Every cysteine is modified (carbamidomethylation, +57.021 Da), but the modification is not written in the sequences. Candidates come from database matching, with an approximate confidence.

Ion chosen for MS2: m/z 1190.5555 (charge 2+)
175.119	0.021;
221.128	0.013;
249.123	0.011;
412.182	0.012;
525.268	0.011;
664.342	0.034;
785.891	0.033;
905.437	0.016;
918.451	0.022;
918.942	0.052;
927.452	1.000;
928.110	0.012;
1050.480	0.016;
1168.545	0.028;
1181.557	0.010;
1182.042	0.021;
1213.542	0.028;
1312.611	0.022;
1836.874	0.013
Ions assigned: {"y1": 175.12, "a2": 221.13, "b2": 249.12, "b3": 412.18, "PGEQI internal": 525.27, "y6": 664.34, "y13 2+": 785.89, "y16-H2O 2+": 918.45, "y16-NH3 2+": 918.94, "y16 2+": 927.45, "y9-NH3": 1050.48, "prec-H2O 2+": 1181.56, "prec-NH3 2+": 1182.04, "y10-NH3": 1213.54, "y11-NH3": 1312.61, "y16-NH3": 1836.87}
Putative peptide: TFYDPGEQIVYSCRPGYTAR
Probability: 0.90
Precursor error: +0.4 ppm
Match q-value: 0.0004
Measured neutral mass: 2379.096 Da

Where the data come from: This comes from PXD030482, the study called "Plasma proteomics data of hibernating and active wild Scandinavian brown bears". The sample was obtained from Ursus arctos arctos. Experimental condition: material: blood plasma (EDTA); extract: 50K MWCO filter permeate. Peptides were produced with trypsin as the protease. The instrument in this experiment was Q Exactive HF; ions were fragmented by HCD.